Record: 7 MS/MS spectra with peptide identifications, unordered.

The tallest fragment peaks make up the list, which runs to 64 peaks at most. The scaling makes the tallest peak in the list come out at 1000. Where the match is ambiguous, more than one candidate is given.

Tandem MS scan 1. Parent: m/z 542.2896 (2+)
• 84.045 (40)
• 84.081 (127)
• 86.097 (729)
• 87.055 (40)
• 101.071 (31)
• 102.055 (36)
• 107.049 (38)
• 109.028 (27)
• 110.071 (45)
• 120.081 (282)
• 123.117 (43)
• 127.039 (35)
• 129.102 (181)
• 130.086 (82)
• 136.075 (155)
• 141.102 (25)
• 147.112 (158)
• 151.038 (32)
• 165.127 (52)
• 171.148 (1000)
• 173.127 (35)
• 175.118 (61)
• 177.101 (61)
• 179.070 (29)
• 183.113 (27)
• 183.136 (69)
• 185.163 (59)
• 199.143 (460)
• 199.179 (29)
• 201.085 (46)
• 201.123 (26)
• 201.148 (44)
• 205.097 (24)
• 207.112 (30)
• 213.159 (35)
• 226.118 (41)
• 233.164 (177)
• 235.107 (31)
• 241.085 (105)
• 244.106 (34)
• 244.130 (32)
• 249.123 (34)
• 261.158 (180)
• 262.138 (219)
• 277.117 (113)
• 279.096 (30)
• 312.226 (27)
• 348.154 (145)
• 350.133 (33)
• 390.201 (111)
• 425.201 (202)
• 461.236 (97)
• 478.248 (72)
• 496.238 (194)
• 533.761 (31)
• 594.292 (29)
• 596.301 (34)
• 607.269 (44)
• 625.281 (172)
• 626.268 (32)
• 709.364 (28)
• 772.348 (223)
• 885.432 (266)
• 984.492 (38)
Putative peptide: VVLFEAYDK (near certain)
Fragment annotation:
84.045  E-H2O immonium
84.081  K-NH3 immonium
86.097  L/I immonium
102.055  E immonium
120.081  F immonium
129.102  y1-H2O
130.086  y1-NH3
136.075  Y immonium
147.112  y1
171.148  a2
185.163  int VL-CO
199.143  b2
201.085  int EA
207.112  int AY-CO
213.159  int VL
233.164  int LF-CO
235.107  int AY
244.130  y2-H2O
249.123  int FE-CO
261.158  int LF
262.138  y2
277.117  int FE
279.096  int YD
312.226  b3
348.154  int FEA
350.133  int AYD
390.201  int LFE
425.201  y3
461.236  int LFEA
496.238  y4
607.269  y5-H2O
625.281  y5
772.348  y6
885.432  y7
984.492  y8

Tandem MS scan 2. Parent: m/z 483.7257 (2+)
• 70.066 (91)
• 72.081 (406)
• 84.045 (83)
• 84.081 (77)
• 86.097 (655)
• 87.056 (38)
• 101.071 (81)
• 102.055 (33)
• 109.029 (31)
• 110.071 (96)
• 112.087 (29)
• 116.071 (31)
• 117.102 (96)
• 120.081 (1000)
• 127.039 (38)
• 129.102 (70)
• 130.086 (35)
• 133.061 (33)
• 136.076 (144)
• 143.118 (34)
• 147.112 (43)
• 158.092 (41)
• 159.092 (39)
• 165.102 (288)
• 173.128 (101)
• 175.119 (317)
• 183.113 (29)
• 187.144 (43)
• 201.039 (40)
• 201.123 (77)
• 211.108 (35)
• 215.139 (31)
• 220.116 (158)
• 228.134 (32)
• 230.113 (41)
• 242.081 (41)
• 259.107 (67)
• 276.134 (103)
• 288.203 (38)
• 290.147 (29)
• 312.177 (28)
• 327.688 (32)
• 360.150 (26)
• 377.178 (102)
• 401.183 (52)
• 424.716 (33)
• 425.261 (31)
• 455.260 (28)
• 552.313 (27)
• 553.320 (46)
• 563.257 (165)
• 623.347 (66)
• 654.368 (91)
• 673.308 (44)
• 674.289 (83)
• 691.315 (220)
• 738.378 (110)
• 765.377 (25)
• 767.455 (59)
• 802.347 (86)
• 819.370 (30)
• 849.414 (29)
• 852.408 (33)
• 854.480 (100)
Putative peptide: FQQWSDR (near certain)
Fragment annotation:
84.045  Q-NH3 immonium
101.071  Q immonium
112.087  R-NH3 immonium
120.081  F immonium
158.092  y1-NH3
159.092  W immonium
175.119  y1
259.107  b2-NH3
276.134  b2
290.147  y2
360.150  y3-NH3
377.178  y3
401.183  y6-H2O^2
563.257  y4
673.308  y5-H2O
674.289  y5-NH3
691.315  y5
802.347  y6-NH3
819.370  y6

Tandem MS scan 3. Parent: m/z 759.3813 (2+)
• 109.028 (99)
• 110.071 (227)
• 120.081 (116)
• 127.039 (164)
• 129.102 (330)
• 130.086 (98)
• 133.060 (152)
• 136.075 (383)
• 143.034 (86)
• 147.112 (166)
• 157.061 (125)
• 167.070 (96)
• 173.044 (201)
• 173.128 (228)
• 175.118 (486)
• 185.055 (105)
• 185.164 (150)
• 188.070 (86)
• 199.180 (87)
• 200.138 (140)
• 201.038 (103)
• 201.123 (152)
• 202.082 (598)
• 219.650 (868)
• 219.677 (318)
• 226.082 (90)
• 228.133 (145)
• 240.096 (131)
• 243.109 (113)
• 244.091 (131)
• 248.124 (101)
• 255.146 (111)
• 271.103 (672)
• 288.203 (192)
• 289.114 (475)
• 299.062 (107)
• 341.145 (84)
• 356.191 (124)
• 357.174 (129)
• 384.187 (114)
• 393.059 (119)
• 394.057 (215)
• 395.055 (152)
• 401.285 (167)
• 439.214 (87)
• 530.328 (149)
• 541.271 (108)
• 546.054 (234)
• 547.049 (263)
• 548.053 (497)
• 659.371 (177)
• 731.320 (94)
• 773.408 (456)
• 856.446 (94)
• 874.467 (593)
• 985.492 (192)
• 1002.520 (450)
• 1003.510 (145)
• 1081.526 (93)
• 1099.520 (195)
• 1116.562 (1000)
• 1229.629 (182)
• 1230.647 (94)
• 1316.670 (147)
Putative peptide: SNSLNQTNEEIIR (near certain)
Fragment annotation:
173.128  int SL-CO
175.118  y1
185.055  b2-NH3
200.138  int LN-CO
201.123  int SL
202.082  b2
226.082  int NE-H2O
228.133  int LN
243.109  int NQ
244.091  int NE
271.103  b3-H2O
288.203  y2
289.114  b3
356.191  int LNQ
384.187  b4-H2O
401.285  y3
530.328  y4
659.371  y5
773.408  y6
856.446  y7-H2O
874.467  y7
985.492  y8-NH3
1002.520  y8
1116.562  y9
1316.670  y11

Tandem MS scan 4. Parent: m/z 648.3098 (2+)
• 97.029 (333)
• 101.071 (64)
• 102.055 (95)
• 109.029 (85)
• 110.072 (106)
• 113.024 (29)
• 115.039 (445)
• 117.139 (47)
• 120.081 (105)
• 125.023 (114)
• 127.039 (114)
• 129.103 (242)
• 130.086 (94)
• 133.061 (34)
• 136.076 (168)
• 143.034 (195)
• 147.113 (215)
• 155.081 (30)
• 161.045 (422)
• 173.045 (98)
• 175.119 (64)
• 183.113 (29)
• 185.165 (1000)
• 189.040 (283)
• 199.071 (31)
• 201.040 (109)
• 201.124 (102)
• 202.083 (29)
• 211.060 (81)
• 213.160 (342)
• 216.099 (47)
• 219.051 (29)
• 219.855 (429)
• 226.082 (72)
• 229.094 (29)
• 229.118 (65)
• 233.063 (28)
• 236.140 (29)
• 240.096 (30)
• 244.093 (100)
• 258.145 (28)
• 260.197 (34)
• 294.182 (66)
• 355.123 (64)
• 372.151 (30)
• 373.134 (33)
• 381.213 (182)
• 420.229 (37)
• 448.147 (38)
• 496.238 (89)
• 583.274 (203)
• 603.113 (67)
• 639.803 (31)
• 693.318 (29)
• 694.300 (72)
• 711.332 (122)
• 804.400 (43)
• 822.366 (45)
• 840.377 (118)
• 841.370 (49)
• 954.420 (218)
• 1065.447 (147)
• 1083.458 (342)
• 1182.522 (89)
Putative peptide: IVENEQSDSFK (near certain)
Fragment annotation:
101.071  Q immonium
102.055  E immonium
120.081  F immonium
129.103  y1-H2O
130.086  y1-NH3
147.113  y1
185.165  a2
201.124  int VE-CO
213.160  b2
216.099  int QS
226.082  int EN-H2O
229.118  int VE
244.093  int EN
294.182  y2
355.123  int ENE-H2O
372.151  int NEQ
373.134  int ENE
381.213  y3
496.238  y4
583.274  y5
639.803  precursor-NH3^2
693.318  y6-H2O
694.300  y6-NH3
711.332  y6
822.366  y7-H2O
840.377  y7
954.420  y8
1065.447  y9-H2O
1083.458  y9
1182.522  y10

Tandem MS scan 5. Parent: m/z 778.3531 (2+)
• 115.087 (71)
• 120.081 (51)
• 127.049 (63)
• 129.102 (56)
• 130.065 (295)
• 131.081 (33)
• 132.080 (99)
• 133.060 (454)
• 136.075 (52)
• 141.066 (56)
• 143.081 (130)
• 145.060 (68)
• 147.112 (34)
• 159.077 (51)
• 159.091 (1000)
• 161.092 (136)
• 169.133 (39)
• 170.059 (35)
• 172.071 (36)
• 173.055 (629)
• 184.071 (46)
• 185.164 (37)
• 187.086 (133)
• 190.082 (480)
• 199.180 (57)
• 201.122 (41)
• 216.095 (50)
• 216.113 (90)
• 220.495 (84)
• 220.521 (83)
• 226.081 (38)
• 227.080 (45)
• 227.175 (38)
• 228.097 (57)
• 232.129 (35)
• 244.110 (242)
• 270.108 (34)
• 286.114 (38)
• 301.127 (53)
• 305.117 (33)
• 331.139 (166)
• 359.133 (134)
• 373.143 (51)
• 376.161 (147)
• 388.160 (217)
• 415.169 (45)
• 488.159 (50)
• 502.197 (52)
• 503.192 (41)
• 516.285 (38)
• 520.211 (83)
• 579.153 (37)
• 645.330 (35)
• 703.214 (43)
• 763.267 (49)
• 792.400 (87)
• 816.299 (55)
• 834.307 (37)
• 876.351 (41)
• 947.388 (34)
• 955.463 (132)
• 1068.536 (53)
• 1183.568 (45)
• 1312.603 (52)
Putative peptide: NEEDIYFENLNR (very likely)
Fragment annotation:
120.081  F immonium
136.075  Y immonium
216.095  a2
226.081  b2-H2O
488.159  b4
516.285  y4
645.330  y5
792.400  y6
955.463  y7
1068.536  y8
1183.568  y9
1312.603  y10

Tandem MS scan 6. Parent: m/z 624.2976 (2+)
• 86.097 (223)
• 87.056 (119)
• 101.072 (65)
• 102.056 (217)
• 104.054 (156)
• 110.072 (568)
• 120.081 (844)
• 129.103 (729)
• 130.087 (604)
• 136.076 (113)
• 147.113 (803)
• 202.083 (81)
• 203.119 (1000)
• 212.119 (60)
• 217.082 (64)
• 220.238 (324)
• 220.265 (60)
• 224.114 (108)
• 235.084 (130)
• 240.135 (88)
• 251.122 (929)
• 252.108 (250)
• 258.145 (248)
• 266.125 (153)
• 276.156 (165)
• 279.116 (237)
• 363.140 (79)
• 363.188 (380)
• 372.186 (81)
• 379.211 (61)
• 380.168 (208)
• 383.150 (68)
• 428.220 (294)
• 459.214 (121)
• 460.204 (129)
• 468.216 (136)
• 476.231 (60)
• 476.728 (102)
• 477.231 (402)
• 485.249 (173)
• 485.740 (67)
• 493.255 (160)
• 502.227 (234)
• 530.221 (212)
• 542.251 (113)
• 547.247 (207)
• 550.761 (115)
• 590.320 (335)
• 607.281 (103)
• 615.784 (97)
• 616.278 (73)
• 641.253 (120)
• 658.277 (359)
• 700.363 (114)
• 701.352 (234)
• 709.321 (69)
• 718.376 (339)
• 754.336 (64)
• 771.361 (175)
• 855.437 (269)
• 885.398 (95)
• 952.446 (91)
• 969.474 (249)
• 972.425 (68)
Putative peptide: FMNHQINSEK (near certain)
Fragment annotation:
86.097  L/I immonium
87.056  N immonium
101.072  Q immonium
102.056  E immonium
104.054  M immonium
110.072  H immonium
120.081  F immonium
129.103  y1-H2O
130.087  y1-NH3
147.113  y1
202.083  int NS
217.082  int SE
224.114  int NH-CO
251.122  a2
252.108  int NH
258.145  y2-H2O
266.125  int HQ
276.156  y2
279.116  b2
363.188  y3
379.211  int HQI
380.168  int NHQ
383.150  int MNH
428.220  y7^2
460.204  y4-NH3
476.231  y8-H2O^2
476.728  y8-NH3^2
477.231  y4
493.255  int NHQI
502.227  a4
530.221  b4
542.251  y9-NH3^2
550.761  y9^2
590.320  y5
615.784  precursor-NH3^2
641.253  b5-NH3
658.277  b5
700.363  y6-H2O
701.352  y6-NH3
718.376  y6
754.336  b6-NH3
771.361  b6
855.437  y7
885.398  b7
952.446  y8-NH3
969.474  y8

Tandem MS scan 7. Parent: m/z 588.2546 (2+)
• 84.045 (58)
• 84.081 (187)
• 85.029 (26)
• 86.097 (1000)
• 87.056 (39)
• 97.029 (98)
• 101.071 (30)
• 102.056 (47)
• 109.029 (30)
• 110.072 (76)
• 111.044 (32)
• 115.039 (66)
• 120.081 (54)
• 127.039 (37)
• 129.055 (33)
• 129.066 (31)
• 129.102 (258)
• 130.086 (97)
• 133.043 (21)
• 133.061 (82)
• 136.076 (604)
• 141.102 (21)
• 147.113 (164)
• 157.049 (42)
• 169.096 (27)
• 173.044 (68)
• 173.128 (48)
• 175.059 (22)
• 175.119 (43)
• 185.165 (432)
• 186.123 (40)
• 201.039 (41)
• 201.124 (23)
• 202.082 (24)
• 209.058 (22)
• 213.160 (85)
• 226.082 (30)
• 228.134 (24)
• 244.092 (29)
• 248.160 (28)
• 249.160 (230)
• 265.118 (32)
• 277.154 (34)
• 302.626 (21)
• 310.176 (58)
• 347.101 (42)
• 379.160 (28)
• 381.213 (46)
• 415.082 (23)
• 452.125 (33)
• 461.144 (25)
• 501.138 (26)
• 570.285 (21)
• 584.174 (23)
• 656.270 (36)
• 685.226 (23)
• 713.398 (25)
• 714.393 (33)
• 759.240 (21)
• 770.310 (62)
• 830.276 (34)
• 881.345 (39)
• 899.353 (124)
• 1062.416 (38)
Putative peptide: LYENC[+57.0215]DAYK (near certain)
Fragment annotation:
84.045  E-H2O immonium
84.081  K-NH3 immonium
86.097  L/I immonium
87.056  N immonium
102.056  E immonium
129.102  y1-H2O
130.086  y1-NH3
133.043  C(cam) immonium
136.076  Y immonium
147.113  y1
226.082  int EN-H2O
244.092  int EN
249.160  a2
277.154  b2
310.176  y2
347.101  int C[+57.0215]DA
381.213  y3
461.144  int NC[+57.0215]DA
656.270  y5
770.310  y6
881.345  y7-H2O
899.353  y7
1062.416  y8

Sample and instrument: Species sampled: Plasmodium falciparum 3D7. Experimental condition: treatment: Myc-Trap immunoprecipitation; extract: anti-Myc immunoprecipitate eluate. The digesting enzyme was trypsin. The mass spectrometer used was Q Exactive HF, with HCD as the fragmentation method.